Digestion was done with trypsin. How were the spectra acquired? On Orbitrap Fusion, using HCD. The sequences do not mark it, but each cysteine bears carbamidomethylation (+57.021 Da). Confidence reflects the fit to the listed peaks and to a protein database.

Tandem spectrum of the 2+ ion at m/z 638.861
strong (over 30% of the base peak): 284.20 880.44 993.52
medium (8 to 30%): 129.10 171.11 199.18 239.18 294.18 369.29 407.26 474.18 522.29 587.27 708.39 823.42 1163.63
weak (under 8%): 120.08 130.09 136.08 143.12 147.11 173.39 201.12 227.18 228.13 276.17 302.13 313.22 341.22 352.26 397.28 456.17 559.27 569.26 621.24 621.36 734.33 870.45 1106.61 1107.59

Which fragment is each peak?
y8	880.44
b3	284.20
y9	993.52
y2	294.18
b2	171.11
y6	708.39
internal-LL-CO	199.18
y7	823.42
y11	1163.63
a4	369.29
y4	522.29
y3	407.26
y1-H2O	129.10
a2	143.12
y1	147.11
imm(F)	120.08
internal-LL	227.18
y10	1106.61
internal-DSV	302.13
y1-NH3	130.09
y2-H2O	276.17
internal-GLLG	341.22
b4	397.28
y5	621.36
b9	870.45

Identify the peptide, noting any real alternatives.
LGLLGDSVDIFK, probability 0.99

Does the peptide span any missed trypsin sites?
Zero.

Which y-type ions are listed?
y1, y2, y3, y4, y5, y6, y7, y8, y9, y10 and y11.

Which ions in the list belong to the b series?
b2, b3, b4 and b9.